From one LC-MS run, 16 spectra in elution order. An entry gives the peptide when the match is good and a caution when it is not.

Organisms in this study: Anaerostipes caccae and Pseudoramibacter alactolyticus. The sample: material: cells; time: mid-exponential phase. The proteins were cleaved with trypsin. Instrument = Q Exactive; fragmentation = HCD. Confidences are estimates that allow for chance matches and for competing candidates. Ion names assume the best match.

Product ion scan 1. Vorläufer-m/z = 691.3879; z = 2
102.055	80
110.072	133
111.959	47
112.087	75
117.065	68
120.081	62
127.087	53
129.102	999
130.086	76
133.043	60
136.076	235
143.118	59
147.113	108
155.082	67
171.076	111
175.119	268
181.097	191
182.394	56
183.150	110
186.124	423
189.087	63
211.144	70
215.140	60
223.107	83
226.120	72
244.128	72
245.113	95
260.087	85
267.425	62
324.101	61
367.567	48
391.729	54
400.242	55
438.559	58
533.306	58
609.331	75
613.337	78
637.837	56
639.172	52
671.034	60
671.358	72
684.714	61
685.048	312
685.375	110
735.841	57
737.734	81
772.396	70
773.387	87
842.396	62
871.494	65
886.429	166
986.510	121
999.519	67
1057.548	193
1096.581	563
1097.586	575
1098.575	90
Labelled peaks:
m/z 175.119: y1 +R
m/z 609.331: y5
m/z 772.396: y6 +Y
m/z 886.429: y7 +N
m/z 999.519: y8 +L
m/z 1096.581: y9 +P
m/z 129.102: a2
m/z 112.087: imm. R-17
m/z 136.076: imm. Y
m/z 1097.586: y9 isotope
Possible identities:
  VGKPLNYYIASR as its M+1 isotope - 0.99
Chemical formula: C64H101N17O17 | Theoretical neutral mass: 1379.7561 Da | Matched intensity: 42% | Backbone bonds with an ion: 6 of 11

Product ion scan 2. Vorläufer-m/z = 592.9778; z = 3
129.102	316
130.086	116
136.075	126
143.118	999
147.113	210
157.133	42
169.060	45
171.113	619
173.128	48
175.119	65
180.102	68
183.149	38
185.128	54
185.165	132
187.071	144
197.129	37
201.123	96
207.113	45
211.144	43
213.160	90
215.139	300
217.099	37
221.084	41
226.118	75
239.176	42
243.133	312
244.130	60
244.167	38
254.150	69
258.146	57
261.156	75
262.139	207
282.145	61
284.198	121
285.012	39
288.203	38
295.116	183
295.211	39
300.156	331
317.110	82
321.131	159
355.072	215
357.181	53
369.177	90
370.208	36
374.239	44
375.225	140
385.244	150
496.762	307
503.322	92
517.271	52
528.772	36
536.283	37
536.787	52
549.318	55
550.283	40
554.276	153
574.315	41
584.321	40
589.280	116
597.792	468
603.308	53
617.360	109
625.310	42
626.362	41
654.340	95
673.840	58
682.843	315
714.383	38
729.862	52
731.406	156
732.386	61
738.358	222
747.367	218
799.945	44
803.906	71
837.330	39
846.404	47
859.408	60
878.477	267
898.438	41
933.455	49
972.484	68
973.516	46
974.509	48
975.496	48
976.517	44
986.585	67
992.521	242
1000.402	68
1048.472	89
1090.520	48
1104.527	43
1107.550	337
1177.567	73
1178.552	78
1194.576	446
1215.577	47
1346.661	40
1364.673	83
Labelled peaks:
m/z 147.113: y1 +K
m/z 262.139: y2 +D
m/z 375.225: y3 +L
m/z 503.322: y4 +K
m/z 617.360: y5 +N
m/z 731.406: y6 +N
m/z 878.477: y7 +F
m/z 992.521: y8 +N
m/z 496.762: y8^2+
m/z 1107.550: y9 +N(+0.98)
m/z 554.276: y9^2+
m/z 1194.576: y10 +S
m/z 597.792: y10^2+
m/z 654.340: y11^2+ +L
m/z 1364.673: y12 +G
m/z 682.843: y12^2+
m/z 747.367: y13^2+ +E
m/z 803.906: y14^2+ +I
m/z 171.113: b2 +AV
m/z 284.198: b3 +I
m/z 129.102: y1-18
m/z 130.086: y1-17
m/z 244.130: y2-18
m/z 714.383: y6-17
m/z 974.509: y8-18
m/z 975.496: y8-17
m/z 1090.520: y9-17
m/z 589.280: y10-17^2+
m/z 1346.661: y12-18
m/z 673.840: y12-18^2+
m/z 738.358: y13-18^2+
m/z 143.118: a2
m/z 169.060: internal EG-18
m/z 173.128: internal LS-28
m/z 185.165: internal VI-28
m/z 187.071: internal EG
m/z 201.123: internal LS
m/z 213.160: internal VI
m/z 215.139: internal IE-28
m/z 243.133: internal IE
m/z 258.146: internal GLS
m/z 282.145: internal IEG-18
m/z 300.156: internal IEG
m/z 317.110: internal SN(+0.98)N
Possible identities:
  AVIEGLSN(+0.98)NFNNKLDK - 0.99
Chemical formula: C77H125N21O27 | Theoretical neutral mass: 1775.9054 Da | Matched intensity: 71% | Backbone bonds with an ion: 14 of 15

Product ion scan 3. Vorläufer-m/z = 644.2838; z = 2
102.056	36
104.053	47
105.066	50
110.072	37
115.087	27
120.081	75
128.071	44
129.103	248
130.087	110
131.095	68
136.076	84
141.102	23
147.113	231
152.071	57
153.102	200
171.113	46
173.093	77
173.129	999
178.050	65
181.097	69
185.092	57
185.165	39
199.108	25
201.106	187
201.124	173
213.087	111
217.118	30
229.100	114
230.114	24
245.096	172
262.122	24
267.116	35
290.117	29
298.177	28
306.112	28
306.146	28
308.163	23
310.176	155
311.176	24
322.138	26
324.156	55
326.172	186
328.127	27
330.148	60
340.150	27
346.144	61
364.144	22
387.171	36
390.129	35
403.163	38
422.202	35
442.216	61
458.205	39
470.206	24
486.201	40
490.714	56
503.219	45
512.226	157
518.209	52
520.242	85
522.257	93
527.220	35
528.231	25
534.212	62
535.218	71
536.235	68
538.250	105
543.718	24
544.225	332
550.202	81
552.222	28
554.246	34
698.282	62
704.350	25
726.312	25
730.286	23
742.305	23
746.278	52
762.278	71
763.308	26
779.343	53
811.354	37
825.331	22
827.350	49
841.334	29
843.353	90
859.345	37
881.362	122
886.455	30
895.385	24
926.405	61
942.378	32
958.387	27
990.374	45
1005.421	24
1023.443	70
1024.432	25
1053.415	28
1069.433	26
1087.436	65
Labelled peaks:
m/z 147.113: y1 +K
m/z 310.176: y2 +Y
m/z 522.257: y4 +PD
m/z 742.305: y6 +GM(+31.99)
m/z 843.353: y7 +T
m/z 1087.436: y9 +PM(+15.99)
m/z 544.225: y9^2+
m/z 201.124: b2 +SL
m/z 298.177: b3 +P
m/z 129.103: y1-18
m/z 130.087: y1-17
m/z 1023.443: y9-64
m/z 1069.433: y9-18
m/z 512.226: y9-64^2+
m/z 535.218: y9-18^2+
m/z 173.129: a2
m/z 306.112: internal M(+15.99)TG
m/z 346.144: internal PM(+15.99)T
m/z 403.163: internal PM(+15.99)TG
m/z 104.053: imm. M
m/z 136.076: imm. Y
Possible identities:
  SLPM(+15.99)TGM(+31.99)PDYK - 0.80

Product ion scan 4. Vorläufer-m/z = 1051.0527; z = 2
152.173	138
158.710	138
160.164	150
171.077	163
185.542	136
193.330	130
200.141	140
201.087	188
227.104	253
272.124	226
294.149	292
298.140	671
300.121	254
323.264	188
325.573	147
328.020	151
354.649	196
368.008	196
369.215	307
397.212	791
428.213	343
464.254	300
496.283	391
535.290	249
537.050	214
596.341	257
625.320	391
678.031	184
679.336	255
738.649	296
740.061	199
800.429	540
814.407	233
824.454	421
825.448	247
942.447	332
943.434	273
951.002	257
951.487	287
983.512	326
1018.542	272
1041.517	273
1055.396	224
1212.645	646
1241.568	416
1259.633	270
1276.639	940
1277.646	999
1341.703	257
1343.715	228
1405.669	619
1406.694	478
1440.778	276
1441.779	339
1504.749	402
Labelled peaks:
m/z 294.149: y2 +M(+15.99)K
m/z 464.254: y4 +AV
m/z 535.290: y5 +A
m/z 1276.639: y12
m/z 1405.669: y13 +E
m/z 1504.749: y14 +V
m/z 200.141: b2 +AK
m/z 596.341: b6
m/z 824.454: b8 +VE
m/z 1212.645: y12-64
m/z 1259.633: y12-17
m/z 272.124: internal EAA
m/z 298.140: internal PEA
m/z 397.212: internal PEAV
m/z 625.320: internal PEAVVE
m/z 1277.646: y12 isotope
Possible identities:
  AKPEAVVEPLTTEEAAAVM(+15.99)K as its M+1 isotope - 0.90
Chemical formula: C91H154N22O32S | Theoretical neutral mass: 2099.0820 Da | Matched intensity: 44% | Backbone bonds with an ion: 7 of 19

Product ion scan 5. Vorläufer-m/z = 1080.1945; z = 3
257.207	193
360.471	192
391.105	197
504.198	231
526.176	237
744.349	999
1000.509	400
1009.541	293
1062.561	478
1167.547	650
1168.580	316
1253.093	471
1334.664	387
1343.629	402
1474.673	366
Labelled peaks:
m/z 744.349: y6
m/z 1343.629: y12
m/z 1474.673: y13 +M
m/z 1167.547: y20^2+
Possible identities:
  IAKEEYGISLTFHHHMGTVVQDPDEVER as its M+1 isotope - 0.60

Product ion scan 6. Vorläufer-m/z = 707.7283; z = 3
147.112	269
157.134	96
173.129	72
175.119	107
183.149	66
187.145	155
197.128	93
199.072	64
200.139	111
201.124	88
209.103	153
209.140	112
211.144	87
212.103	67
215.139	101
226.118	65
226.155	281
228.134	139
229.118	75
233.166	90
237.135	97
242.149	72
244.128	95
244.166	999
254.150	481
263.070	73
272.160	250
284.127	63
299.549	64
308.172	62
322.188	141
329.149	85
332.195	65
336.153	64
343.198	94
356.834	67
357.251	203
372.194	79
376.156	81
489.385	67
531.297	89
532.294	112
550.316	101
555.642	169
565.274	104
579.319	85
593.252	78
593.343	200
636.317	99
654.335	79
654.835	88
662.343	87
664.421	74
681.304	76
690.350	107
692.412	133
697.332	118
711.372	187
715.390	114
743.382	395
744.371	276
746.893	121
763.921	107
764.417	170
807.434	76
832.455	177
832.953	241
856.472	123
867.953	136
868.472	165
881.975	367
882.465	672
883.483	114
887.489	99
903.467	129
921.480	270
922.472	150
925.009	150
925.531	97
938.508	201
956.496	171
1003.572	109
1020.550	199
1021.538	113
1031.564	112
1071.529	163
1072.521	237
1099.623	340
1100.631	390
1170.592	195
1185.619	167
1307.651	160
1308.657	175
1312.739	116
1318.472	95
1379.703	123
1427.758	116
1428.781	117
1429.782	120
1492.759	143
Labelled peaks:
m/z 147.112: y1 +K
m/z 244.166: y2 +P
m/z 357.251: y3 +I
m/z 1099.623: y9
m/z 550.316: y9^2+
m/z 1312.739: y12 +GGV
m/z 1427.758: y13 +D
m/z 763.921: y14^2+ +V
m/z 832.455: y15^2+ +H
m/z 867.953: y16^2+ +A
m/z 1031.564: y19^2+ +TIL
m/z 272.160: b3 +GTI
m/z 593.343: b6 +LAH
m/z 692.412: b7 +V
m/z 807.434: b8 +D
m/z 921.480: b10 +GG
m/z 1020.550: b11 +V
m/z 881.975: b17^2+
m/z 938.508: b18^2+ +I
m/z 226.155: y2-18
m/z 254.150: b3-18
m/z 903.467: b10-18
m/z 308.172: internal AHV
m/z 322.188: internal LAH
m/z 329.149: internal VDGG
m/z 743.382: internal PNLRFD
m/z 764.417: y14^2+ isotope
m/z 832.953: y15^2+ isotope
m/z 1100.631: y9 isotope
Possible identities:
  GTILAHVDGGVPNLRFDIPK as its M+2 isotope - 0.99
Chemical formula: C96H155N27O27 | Theoretical neutral mass: 2118.1586 Da | Matched intensity: 44% | Backbone bonds with an ion: 12 of 19

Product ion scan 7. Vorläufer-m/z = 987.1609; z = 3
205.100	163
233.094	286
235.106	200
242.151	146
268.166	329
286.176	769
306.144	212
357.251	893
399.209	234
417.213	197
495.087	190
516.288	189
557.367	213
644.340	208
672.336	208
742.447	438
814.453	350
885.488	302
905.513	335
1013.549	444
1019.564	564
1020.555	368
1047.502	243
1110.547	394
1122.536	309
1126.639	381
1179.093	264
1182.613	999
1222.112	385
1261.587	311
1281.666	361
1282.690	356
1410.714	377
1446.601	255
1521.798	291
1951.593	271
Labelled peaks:
m/z 357.251: y3 +PIK
m/z 557.367: y5 +SL
m/z 742.447: y7 +GQ
m/z 905.513: y8 +Y
m/z 1019.564: y9 +N
m/z 1182.613: y10 +Y
m/z 1281.666: y11 +V
m/z 1410.714: y12 +E
m/z 1222.112: y21^2+
m/z 286.176: b3 +ALT
m/z 417.213: b4 +M
m/z 516.288: b5 +V
m/z 268.166: b3-18
m/z 399.209: b4-18
m/z 205.100: internal TM-28
m/z 233.094: internal TM
Possible identities:
  ALTMVSLDSMKDQQEVYNYGQSLPIK as its M+1 isotope - 0.90
Chemical formula: C129H208N32O43S2 | Theoretical neutral mass: 2957.4514 Da | Matched intensity: 54% | Backbone bonds with an ion: 11 of 25

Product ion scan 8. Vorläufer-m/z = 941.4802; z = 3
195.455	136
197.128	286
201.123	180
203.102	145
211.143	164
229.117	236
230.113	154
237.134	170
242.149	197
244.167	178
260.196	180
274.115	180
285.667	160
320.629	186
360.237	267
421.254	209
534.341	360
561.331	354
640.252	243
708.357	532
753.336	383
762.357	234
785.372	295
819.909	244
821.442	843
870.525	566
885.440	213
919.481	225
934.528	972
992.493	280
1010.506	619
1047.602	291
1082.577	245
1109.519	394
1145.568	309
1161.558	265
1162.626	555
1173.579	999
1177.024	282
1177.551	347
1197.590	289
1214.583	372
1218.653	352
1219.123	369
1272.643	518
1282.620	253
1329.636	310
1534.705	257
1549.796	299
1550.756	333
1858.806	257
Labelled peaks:
m/z 260.196: y2 +LK
m/z 561.331: y5 +TEA
m/z 708.357: y6 +M(+15.99)
m/z 821.442: y7 +I
m/z 934.528: y8 +I
m/z 1047.602: y9 +I
m/z 1162.626: y10 +D
m/z 1549.796: y14
m/z 421.254: b4
m/z 534.341: b5 +L
m/z 1010.506: b10
m/z 1173.579: b11 +Y
m/z 1272.643: b12 +V
m/z 1329.636: b13 +G
m/z 870.525: y8-64
m/z 992.493: b10-18
m/z 1145.568: a11
m/z 201.123: internal DI-28
m/z 229.117: internal DI
m/z 230.113: internal GAT
m/z 242.149: internal LGA
Possible identities:
  GIIHLGATSC(+57.02)YVGDNTDIIIM(+15.99)TEALK as its M+1 isotope - 0.95
Chemical formula: C122H201N31O41S2 | Theoretical neutral mass: 2820.4038 Da | Matched intensity: 54% | Backbone bonds with an ion: 13 of 25

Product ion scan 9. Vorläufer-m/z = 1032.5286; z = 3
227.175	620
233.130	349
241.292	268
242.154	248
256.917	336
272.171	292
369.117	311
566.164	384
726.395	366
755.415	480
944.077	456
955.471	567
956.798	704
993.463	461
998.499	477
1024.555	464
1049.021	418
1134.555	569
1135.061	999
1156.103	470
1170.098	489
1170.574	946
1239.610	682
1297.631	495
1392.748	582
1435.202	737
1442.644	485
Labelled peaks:
m/z 1134.555: y20^2+
m/z 1170.098: y21^2+ +A
m/z 227.175: b2 +II
m/z 755.415: b6
m/z 1024.555: b19^2+
m/z 1135.061: y20^2+ isotope
Possible identities:
  IIYLDHAATTPARPEVVEAMMPYFTEK as its M+2 isotope - 0.60

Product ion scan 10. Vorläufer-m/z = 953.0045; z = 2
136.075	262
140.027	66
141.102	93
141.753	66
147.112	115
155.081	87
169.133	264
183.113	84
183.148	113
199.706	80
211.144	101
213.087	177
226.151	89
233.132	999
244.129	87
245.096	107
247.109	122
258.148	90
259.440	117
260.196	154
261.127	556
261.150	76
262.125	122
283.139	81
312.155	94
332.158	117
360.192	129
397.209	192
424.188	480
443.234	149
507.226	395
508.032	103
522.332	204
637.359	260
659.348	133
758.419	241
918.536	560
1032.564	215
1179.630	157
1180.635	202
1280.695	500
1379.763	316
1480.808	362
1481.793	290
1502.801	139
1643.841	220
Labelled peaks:
m/z 147.112: y1 +K
m/z 260.196: y2 +I
m/z 522.332: y4 +YV
m/z 637.359: y5 +D
m/z 918.536: y8 +PAI
m/z 1032.564: y9 +N
m/z 1179.630: y10 +F
m/z 1280.695: y11 +T
m/z 1379.763: y12 +V
m/z 1480.808: y13 +T
m/z 1643.841: y14 +Y
m/z 261.127: b2 +M(+15.99)I
m/z 424.188: b3 +Y
m/z 360.192: b3-64
m/z 507.226: b4-18
m/z 233.132: a2
m/z 283.139: internal NPA
m/z 397.209: internal PAID
m/z 136.075: imm. Y
m/z 1180.635: y10 isotope
Possible identities:
  M(+15.99)IYTVTFNPAIDYVIK as its M+1 isotope - 0.99
Chemical formula: C90H138N18O25S | Theoretical neutral mass: 1902.9801 Da | Matched intensity: 66% | Backbone bonds with an ion: 11 of 15

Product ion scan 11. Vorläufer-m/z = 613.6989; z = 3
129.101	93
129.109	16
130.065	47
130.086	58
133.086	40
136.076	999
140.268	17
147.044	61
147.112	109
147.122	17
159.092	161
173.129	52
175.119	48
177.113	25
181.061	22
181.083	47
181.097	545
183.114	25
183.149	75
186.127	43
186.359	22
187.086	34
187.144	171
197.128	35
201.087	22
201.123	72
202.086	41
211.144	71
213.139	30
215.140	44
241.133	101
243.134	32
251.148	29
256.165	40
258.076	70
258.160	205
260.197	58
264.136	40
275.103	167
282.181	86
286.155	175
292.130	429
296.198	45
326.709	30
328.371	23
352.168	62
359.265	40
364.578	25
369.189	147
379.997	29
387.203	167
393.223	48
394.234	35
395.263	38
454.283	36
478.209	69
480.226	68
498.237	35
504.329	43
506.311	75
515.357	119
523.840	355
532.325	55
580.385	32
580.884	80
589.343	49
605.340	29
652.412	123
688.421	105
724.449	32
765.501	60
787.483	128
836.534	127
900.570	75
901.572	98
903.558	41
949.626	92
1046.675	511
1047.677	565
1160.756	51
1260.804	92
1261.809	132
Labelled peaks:
m/z 147.112: y1 +K
m/z 260.197: y2 +I
m/z 359.265: y3 +V
m/z 515.357: y5 +GV
m/z 652.412: y6 +H
m/z 326.709: y6^2+
m/z 765.501: y7 +L
m/z 836.534: y8 +A
m/z 949.626: y9 +L
m/z 1046.675: y10 +P
m/z 523.840: y10^2+
m/z 580.385: y11^2+ +L
m/z 1260.804: y12 +T
m/z 292.130: b2 +YQ
m/z 478.209: b3 +W
m/z 129.101: y1-18
m/z 130.086: y1-17
m/z 275.103: b2-17
m/z 264.136: a2
m/z 173.129: internal VT-28
m/z 183.114: internal VT-18
m/z 183.149: internal LP-28
m/z 187.144: internal TL-28
m/z 197.128: internal TL-18
m/z 201.123: internal VT
m/z 211.144: internal LP
m/z 215.140: internal TL
m/z 251.148: internal LH
m/z 256.165: internal GVV
m/z 258.160: internal WV-28
m/z 282.181: internal PLA
m/z 286.155: internal WV
m/z 387.203: internal WVT
m/z 393.223: internal HGVV
m/z 395.263: internal LPLA
m/z 532.325: internal PLALH
m/z 589.343: internal PLALHG
m/z 136.076: imm. Y
m/z 159.092: imm. W
m/z 580.884: y11^2+ isotope
m/z 1047.677: y10 isotope
m/z 1261.809: y12 isotope
Possible identities:
  YQWVTLPLALHGVVIK as its M+2 isotope - 0.99
Chemical formula: C90H141N21O20 | Theoretical neutral mass: 1836.0662 Da | Matched intensity: 71% | Backbone bonds with an ion: 13 of 15

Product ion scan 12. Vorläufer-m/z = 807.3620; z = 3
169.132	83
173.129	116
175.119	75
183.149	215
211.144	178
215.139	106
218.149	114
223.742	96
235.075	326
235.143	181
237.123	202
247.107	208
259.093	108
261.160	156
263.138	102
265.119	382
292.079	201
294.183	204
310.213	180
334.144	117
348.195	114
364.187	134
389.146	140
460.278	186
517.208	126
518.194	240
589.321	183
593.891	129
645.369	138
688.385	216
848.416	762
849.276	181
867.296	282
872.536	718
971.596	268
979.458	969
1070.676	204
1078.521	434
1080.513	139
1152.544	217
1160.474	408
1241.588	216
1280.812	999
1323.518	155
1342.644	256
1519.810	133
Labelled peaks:
m/z 218.149: y2 +AK
m/z 460.278: y4 +EL
m/z 589.321: y5 +E
m/z 688.385: y6 +V
m/z 848.416: y7 +C(+57.02)
m/z 979.458: y8 +M
m/z 1078.521: y9 +V
m/z 1241.588: y10 +Y
m/z 1342.644: y11 +T
m/z 867.296: b8
m/z 389.146: b4-18
m/z 517.208: b5-18
m/z 518.194: b5-17
m/z 849.276: b8-18
m/z 1160.474: b11-18
m/z 1323.518: b12-18
m/z 265.119: a2
m/z 183.149: internal PL-28
m/z 211.144: internal PL
m/z 215.139: internal LT
m/z 235.143: internal YV-28
m/z 259.093: internal EE
m/z 263.138: internal YV
m/z 292.079: internal MC(+57.02)
m/z 364.187: internal TYV
Possible identities:
  EYGGQGC(+57.02)DPLTYVMC(+57.02)VEELAK as its M+1 isotope - 0.99
Chemical formula: C103H159N25O36S3 | Theoretical neutral mass: 2418.0542 Da | Matched intensity: 57% | Backbone bonds with an ion: 10 of 20

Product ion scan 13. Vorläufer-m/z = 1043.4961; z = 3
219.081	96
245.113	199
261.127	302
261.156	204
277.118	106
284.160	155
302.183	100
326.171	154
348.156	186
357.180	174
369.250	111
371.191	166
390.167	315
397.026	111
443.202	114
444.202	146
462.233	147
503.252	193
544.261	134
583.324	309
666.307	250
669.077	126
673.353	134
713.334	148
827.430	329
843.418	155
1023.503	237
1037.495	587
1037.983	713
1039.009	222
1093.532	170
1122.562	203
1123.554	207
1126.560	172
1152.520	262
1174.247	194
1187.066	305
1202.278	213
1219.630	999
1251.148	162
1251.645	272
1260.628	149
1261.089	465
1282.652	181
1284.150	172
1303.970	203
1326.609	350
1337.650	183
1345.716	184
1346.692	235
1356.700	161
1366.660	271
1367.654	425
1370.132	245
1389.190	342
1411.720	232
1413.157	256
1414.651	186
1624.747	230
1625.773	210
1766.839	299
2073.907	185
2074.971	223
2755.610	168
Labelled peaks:
m/z 261.156: y2 +NK
m/z 666.307: y5 +EFE
m/z 1152.520: y9
m/z 1367.654: y11 +SK
m/z 1624.747: y14 +GSI
m/z 1766.839: y16 +AA
m/z 1037.495: y19^2+ +GSY
m/z 1122.562: y21^2+ +AV
m/z 1187.066: y22^2+ +E
m/z 1413.157: y26^2+
m/z 284.160: b3-18
m/z 371.191: b4-18
m/z 348.156: internal FEA
m/z 357.180: internal EAVG
Possible identities:
  TSLSSMFEAVGSYAAGSISKEELDEFENK as its M+2 isotope - 0.90
Chemical formula: C135H208N32O51S | Theoretical neutral mass: 3125.4387 Da | Matched intensity: 25% | Backbone bonds with an ion: 10 of 28

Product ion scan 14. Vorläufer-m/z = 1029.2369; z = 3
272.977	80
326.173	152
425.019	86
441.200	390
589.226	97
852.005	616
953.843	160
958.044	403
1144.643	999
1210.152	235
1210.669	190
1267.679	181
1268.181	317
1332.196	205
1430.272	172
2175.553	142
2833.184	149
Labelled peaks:
m/z 852.005: y16^2+
m/z 958.044: y18^2+ +PN(+0.98)
m/z 1144.643: y21^2+ +PYL
m/z 1267.679: y23^2+ +DM
m/z 1332.196: y24^2+ +E
m/z 1430.272: y26^2+ +PV
m/z 953.843: y26^3+
m/z 326.173: internal PVE
m/z 441.200: internal PVED
m/z 1268.181: y23^2+ isotope
Possible identities:
  ILPVEDMPYLPN(+0.98)GRPLDIVLNPLGVPSR - 0.90
Chemical formula: C141H229N35O40S | Theoretical neutral mass: 3084.6682 Da | Matched intensity: 79% | Backbone bonds with an ion: 6 of 27

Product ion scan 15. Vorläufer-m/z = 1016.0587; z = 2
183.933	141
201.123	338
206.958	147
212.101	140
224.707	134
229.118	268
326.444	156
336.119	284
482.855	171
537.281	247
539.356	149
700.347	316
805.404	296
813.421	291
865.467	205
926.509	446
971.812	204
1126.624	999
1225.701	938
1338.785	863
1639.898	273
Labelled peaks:
m/z 537.281: y5
m/z 700.347: y6 +Y
m/z 813.421: y7 +L
m/z 926.509: y8 +L
m/z 1126.624: y10 +SI
m/z 1225.701: y11 +V
m/z 1338.785: y12 +L
m/z 229.118: b2 +DI
m/z 805.404: b7
m/z 201.123: a2
m/z 336.119: internal YGD
Possible identities:
  DIYGDKLVSILLYGSFAR as its M+1 isotope - 0.90
Chemical formula: C95H148N22O27 | Theoretical neutral mass: 2029.0884 Da | Matched intensity: 75% | Backbone bonds with an ion: 8 of 17

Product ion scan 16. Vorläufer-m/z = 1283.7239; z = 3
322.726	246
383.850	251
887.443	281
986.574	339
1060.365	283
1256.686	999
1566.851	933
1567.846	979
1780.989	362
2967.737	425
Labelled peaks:
m/z 1256.686: y12
m/z 1566.851: y15 +PNV
m/z 1780.989: y17 +IT
m/z 1567.846: y15 isotope
Possible identities:
  LLSGDAIGTLKEVLFPLADIITPNVPEAEVLSGVSIR as its M+2 isotope - 0.60